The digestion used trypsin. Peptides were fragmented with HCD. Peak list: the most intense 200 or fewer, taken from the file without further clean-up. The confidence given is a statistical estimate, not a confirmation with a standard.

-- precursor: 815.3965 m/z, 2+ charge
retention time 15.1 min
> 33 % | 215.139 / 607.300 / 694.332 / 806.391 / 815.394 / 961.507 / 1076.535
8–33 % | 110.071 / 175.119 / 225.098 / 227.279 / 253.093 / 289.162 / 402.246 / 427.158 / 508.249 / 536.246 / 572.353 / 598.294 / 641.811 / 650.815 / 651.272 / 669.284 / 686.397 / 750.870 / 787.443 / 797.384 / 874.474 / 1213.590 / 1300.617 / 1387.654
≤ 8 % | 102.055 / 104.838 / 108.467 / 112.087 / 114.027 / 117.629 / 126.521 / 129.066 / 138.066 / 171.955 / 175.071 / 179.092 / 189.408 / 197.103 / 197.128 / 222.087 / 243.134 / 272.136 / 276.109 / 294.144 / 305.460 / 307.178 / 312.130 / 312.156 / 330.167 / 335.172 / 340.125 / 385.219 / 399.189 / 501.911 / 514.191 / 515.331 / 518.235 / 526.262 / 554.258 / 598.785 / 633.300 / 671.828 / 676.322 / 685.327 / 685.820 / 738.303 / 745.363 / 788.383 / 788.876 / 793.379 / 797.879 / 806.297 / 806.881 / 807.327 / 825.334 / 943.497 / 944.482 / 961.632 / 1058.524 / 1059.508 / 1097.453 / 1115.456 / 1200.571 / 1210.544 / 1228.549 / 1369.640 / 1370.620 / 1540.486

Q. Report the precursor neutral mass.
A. First m/z − 1.00728, then × 2: 1628.778 Da.

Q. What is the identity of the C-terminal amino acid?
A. Arginine, written R.

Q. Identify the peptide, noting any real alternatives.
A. EISSHDSSTNGLINR - 99%

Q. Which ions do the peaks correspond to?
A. a1 (102.055) | immonium H (110.071) | immonium R-17 (112.087) | SS internal (175.071) | y1 (175.119) | SH-28 internal (197.103) | a2 (215.139) | SH internal (225.098) | b2 (243.134) | HD internal (253.093) | y2-17 (272.136) | y2 (289.162) | SSH internal (312.130) | b3-18 (312.156) | b3 (330.167) | SHD internal (340.125) | y3-17 (385.219) | b4-18 (399.189) | y3 (402.246) | SSHD internal (427.158) | y4 (515.331) | a5 (526.262) | b5-18 (536.246) | b5 (554.258) | y5 (572.353) | y11-18(2+) (598.294) | y11-17(2+) (598.785) | y11(2+) (607.300) | y12-18(2+) (641.811) | y12(2+) (650.815) | b6-18 (651.272) | b6 (669.284) | y13-18(2+) (685.327) | y6 (686.397) | y13(2+) (694.332) | b7-18 (738.303) | y14(2+) (750.870) | y7 (787.443) | precursor-18(2+) (806.391) | precursor-17(2+) (806.881) | precursor(2+) (815.394) | b8-18 (825.334) | y8 (874.474) | y9-18 (943.497) | y9-17 (944.482) | y9 (961.507) | y10-18 (1058.524) | y10-17 (1059.508) | y10 (1076.535) | b11-18 (1097.453) | b11 (1115.456) | b12-18 (1210.544) | y11 (1213.590) | b12 (1228.549) | y12 (1300.617) | y13-18 (1369.640) | y13-17 (1370.620) | y13 (1387.654)

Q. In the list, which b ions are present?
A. b2, b3, b5, b6, b11 and b12.

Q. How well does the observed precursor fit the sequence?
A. That is an error of +1.9 ppm, since the calculated m/z is 815.3950.

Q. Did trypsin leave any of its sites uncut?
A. No, none.

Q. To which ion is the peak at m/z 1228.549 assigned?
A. mz=1228.549; ion=b12; description=the first 12 residues (EISSHDSSTNGL), charge 1+